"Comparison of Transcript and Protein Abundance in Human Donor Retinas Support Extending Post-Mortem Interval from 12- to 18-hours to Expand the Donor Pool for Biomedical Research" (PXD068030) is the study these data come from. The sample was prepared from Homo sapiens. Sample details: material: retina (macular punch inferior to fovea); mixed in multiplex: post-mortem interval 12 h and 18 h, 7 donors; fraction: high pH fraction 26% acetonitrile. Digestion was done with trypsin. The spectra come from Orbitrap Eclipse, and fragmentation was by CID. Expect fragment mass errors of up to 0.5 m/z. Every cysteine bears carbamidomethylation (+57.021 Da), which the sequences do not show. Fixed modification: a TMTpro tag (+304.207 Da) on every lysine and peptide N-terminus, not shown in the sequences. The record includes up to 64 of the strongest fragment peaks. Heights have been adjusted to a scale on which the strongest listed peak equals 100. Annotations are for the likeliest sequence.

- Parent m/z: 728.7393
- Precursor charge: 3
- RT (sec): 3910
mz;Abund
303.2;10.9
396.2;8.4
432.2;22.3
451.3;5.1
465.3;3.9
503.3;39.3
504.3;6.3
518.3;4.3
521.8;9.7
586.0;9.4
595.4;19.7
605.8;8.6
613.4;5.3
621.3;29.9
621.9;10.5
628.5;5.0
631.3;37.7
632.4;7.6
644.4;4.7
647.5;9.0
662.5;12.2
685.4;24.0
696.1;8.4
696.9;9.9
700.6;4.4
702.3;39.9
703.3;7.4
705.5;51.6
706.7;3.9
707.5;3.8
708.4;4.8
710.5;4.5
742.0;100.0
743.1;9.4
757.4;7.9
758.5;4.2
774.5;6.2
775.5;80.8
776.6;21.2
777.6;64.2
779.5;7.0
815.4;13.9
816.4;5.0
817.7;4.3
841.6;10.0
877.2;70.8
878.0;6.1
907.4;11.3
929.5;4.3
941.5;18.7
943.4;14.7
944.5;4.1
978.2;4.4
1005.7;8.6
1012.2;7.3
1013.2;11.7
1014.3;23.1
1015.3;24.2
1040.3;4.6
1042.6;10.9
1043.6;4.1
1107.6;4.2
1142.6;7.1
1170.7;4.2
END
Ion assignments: 303.2 (y(2)), 432.2 (y(3)), 503.3 (y(4)), 631.3 (y(5)), 702.3 (y(6)), 815.4 (y(7)), 943.4 (y(8)), 1142.6 (y(10)), 628.5 (y(11)^2+), 705.5 (y(13)^2+), 518.3 (b(3)), 775.5 (b(6)), 929.5 (b(8)), 1042.6 (b(9)), 521.8 (b(9)^2+), 1170.7 (b(10)), 586.0 (b(10)^2+), 621.3 (b(11)^2+), 685.4 (b(12)^2+), 742.0 (b(13)^2+), 777.6 (b(14)^2+), 841.6 (b(15)^2+), 877.2 (b(16)^2+), 941.5 (b(17)^2+), 1005.7 (b(18)^2+), 644.4 (b(5)-H2O), 757.4 (b(6)-H2O), 504.3 (y(4) iso1), 632.4 (y(5) iso1), 703.3 (y(6) iso1), 758.5 (b(6)-H2O iso1), 776.6 (b(6) iso1), 816.4 (y(7) iso1), 944.5 (y(8) iso1), 1043.6 (b(9) iso1)
Putative peptide: AAAGSLPGLQAQLAQAEQR, probability 0.99
Modified residues: only the fixed ones; Molecular formula: C87[13C]7H159N27[15N]2O30; Calculated mass: 2183.1983 Da; Matched intensity: 76%; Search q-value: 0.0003; Protein's organism: Homo sapiens; Neutral mass: 2183.196 Da